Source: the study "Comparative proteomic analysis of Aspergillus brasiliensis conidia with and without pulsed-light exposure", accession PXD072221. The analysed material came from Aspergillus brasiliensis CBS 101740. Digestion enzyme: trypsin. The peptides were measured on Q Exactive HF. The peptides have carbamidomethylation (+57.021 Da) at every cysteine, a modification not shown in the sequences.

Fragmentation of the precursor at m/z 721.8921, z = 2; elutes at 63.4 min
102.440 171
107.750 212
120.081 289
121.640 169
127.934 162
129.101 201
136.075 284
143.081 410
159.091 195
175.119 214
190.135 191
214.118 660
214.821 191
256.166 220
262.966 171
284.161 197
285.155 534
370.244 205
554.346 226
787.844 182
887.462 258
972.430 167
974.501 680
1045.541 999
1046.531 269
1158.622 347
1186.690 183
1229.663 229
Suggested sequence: AAAALASGDWQLIR
Conf.: 99%
Modifications: none | Molecular formula: C64H103N19O19 | Calculated mass: 1441.7678 Da | Share of listed intensity explained: 58% | Precursor neutral mass: 1441.770 Da | Order taken from the database: G8-I13
Explained peaks: y1 (175.119); y7 (887.462); y8 (974.501); y9 (1045.541); y10 (1158.622); y11 (1229.663); b2 (143.081); b3 (214.118); b4 (285.155); internal-AAL (256.166); immonium W (159.091)